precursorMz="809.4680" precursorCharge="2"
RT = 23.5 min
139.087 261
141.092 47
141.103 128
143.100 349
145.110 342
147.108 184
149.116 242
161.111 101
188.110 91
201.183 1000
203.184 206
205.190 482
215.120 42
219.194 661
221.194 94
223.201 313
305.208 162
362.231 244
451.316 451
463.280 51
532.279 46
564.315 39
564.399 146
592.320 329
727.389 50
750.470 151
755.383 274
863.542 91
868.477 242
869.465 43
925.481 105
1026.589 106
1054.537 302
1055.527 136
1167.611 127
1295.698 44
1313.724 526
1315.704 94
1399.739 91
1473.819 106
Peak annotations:
451.316 y1 +K[iTRAQ8plex]
564.399 y2 +L
750.470 y4 +GE
863.542 y5 +L
1026.589 y6 +Y
362.231 b1 +[iTRAQ8plex]-G
463.280 b2 +T
592.320 b3 +E
755.383 b4 +Y
868.477 b5 +L
925.481 b6 +G
1054.537 b7 +E
1167.611 b8 +L
727.389 a4
305.208 whole tag
Top candidate: [iTRAQ8plex]-GTEYLGELK[iTRAQ8plex] (confident)
Chemical formula: C59[13C]14H120N16[15N]2O22
Monoisotopic mass: 1616.9235 Da
Share of listed intensity explained: 33%
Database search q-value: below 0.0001
Organism: Acanthochromis polyacanthus
Stretches of unproven order: none

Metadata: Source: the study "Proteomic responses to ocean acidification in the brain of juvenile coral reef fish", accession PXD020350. The sample was sourced from Acanthochromis polyacanthus. Sample details: material: whole brain; time: juvenile, 5 weeks old; extract: protein, tryptic peptides, SCX fractionated; mixed channels: control and elevated CO2 (short-term, long-term, inter-generational) for sensitive and tolerant parental phenotypes. Digestion enzyme: trypsin. Run on Q Exactive HF.